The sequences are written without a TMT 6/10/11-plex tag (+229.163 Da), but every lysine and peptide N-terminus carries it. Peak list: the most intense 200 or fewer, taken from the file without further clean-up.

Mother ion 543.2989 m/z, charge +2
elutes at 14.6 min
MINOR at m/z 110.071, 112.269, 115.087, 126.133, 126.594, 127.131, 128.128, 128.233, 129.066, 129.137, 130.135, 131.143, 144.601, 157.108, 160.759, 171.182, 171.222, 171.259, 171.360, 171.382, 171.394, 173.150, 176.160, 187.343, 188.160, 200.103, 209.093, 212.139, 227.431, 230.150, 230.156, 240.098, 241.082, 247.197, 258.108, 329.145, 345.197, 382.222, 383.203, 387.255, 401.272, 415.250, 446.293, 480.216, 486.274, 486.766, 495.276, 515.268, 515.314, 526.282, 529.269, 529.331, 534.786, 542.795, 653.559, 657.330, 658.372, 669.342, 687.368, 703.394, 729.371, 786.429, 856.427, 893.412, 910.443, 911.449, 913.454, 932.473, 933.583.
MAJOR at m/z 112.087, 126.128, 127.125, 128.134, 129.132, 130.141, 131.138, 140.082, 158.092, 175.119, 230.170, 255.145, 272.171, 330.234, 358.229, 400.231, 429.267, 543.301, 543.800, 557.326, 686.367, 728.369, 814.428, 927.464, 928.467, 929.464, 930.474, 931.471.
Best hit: QAQEQPR
Assignment confidence: 0.99
Modifications: only the fixed ones
Chemical formula: C42[13C]4H77N14[15N]O15
Calculated mass: 1084.5828 Da
Share of listed intensity explained: 72%
Cleavages seen: 6 of 6
Protein: Protein phosphatase 1 regulatory subunit 12B (PPP1R12B, O60237)
Position in protein: 669-675
Stretches of unproven order: none
Labelled peaks: reporter ion = 131.138; reporter ion = 128.134; reporter ion = 130.141; reporter ion = 126.128; reporter ion = 129.132; precursor++ = 543.301; reporter ion = 127.125; whole tag = 230.170; y2-NH3 = 255.145; b4 = 686.367; precursor++ M+1 = 543.800; y1 = 175.119; b1 = 358.229; y2 = 272.171; b3 = 557.326; b2 = 429.267; y6 = 728.369; y3 = 400.231; b5 = 814.428; y1-NH3 = 158.092; immonium R-NH3 = 112.087; a1 = 330.234; internal AQ = 200.103; a4 = 658.372; internal QE = 258.108; a5 = 786.429; reporter ion = 128.128; reporter ion = 129.137; reporter ion = 127.131; reporter ion = 130.135; reporter ion = 126.133; precursor-NH3++ = 534.786; a3 = 529.331; y6 M+1 = 729.371; internal QE-H2O = 240.098; y5 = 657.330; a2 = 401.272; y3-NH3 = 383.203; b4-NH3 = 669.342; y1-H2O = 157.108; y4 = 529.269; internal AQE = 329.145; y3-H2O = 382.222; b4 M+1 = 687.368; reporter ion = 131.143

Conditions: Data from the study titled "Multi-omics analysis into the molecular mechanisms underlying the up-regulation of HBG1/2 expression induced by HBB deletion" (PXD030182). Source species: Homo sapiens. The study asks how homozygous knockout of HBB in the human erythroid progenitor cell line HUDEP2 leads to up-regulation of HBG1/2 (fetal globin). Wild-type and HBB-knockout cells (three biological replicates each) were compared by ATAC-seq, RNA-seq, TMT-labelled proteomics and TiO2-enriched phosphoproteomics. Recorded for this sample: strain: HUDEP2; material: cells; mixed conditions: wild type and HBB knockout. Proteins were digested with trypsin. Recorded with HCD fragmentation (instrument: LTQ Orbitrap).